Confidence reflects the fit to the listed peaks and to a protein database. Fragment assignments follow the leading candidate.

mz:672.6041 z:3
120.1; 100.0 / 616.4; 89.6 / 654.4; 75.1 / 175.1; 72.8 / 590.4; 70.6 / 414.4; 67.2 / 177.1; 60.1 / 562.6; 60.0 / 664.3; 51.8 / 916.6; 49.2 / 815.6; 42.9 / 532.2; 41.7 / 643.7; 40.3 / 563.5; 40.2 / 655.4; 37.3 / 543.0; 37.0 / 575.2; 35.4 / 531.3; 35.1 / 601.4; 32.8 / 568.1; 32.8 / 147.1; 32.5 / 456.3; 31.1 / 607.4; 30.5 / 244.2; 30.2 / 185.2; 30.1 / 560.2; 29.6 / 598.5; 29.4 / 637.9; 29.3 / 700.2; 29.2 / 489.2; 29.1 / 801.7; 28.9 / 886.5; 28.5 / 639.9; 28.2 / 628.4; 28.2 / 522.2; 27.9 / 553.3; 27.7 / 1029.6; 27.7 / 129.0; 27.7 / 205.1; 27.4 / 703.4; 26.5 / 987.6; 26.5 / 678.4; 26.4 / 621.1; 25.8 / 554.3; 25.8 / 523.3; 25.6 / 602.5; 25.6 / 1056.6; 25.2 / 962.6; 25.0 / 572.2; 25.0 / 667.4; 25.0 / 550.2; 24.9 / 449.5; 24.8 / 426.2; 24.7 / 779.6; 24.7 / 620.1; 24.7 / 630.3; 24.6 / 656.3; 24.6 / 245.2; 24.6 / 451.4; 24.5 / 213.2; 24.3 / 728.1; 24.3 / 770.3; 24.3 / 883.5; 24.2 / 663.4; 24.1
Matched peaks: 175.1 -> y1 +R, 553.3 -> y4 +M(+15.99)C(+57.02)A, 654.4 -> y5 +T, 1029.6 -> y8 +FDI, 703.4 -> y11²⁺ +DC(+57.02)T, 205.1 -> b2 +GF, 568.1 -> b9²⁺, 616.4 -> b10-H2O²⁺, 177.1 -> a2, 120.1 -> Imm-F, 655.4 -> y5 isotope
Call: GFEYNDC(+57.02)TFDITM(+15.99)C(+57.02)AR (good, 90%)
PTMs: carbamidomethylation on C7, oxidation on M13 and carbamidomethylation on C14
Chemical formula: C84H122N22O30S3
Error: +2.2 ppm
Intensity explained: 26%
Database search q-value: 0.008
Protein match: Profilin (PRF, A0A125YS70)
Species: Toxoplasma gondii
Measured neutral mass: 2014.790 Da
Order not shown by the fragments: G1-F2, E3-N5, D6-T8, D10-I11, M13-A15

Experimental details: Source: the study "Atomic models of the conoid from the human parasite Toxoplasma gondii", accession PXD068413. The sample was obtained from Toxoplasma gondii. Digestion of the proteins employed trypsin. Acquisition instrument: Orbitrap Eclipse. Expect fragment mass errors of up to 0.5 m/z.